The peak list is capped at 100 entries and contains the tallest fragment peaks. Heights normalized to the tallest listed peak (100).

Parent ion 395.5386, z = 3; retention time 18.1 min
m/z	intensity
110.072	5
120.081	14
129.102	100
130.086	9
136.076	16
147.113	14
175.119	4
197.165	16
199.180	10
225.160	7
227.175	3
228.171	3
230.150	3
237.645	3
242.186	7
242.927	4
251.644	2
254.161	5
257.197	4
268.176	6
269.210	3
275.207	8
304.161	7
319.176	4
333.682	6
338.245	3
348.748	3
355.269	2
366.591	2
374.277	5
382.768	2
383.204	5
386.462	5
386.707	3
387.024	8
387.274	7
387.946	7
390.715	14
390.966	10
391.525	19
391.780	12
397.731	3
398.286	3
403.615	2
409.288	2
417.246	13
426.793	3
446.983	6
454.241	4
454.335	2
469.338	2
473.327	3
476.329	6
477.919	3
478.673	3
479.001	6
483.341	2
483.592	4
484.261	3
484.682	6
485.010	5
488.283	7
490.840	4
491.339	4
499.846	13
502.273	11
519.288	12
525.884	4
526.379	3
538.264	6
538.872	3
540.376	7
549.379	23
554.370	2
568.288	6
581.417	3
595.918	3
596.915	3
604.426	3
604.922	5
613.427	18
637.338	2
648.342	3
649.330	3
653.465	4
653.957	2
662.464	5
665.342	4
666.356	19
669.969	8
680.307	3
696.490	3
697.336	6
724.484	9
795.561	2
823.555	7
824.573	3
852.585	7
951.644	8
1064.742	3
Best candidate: RPEANEALER (prob. 90%)
Molecular formula: C48H81N17O18
Monoisotopic mass: 1183.5945 Da
Precursor error: -0.5 ppm
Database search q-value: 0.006
Organism: Homo sapiens
Order taken from the database: R1-P2
Fragment matches:
175.119 y1
304.161 y2
417.246 y3
488.283 y4
254.161 b2
383.204 b3
454.241 b4
568.288 b5
680.307 b6-17

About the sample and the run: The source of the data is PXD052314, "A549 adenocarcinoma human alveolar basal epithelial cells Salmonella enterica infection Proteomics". The study covers Escherichia coli and Homo sapiens. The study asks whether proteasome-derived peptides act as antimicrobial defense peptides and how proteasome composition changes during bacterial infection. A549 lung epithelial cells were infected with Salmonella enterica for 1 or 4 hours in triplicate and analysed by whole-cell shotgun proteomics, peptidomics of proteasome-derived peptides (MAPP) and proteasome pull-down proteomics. Conditions of this sample: strain: A549; material: cells. Peptides analyzed as is, no protease digest. Mass spectrometer Orbitrap Exploris 480, fragmentation HCD.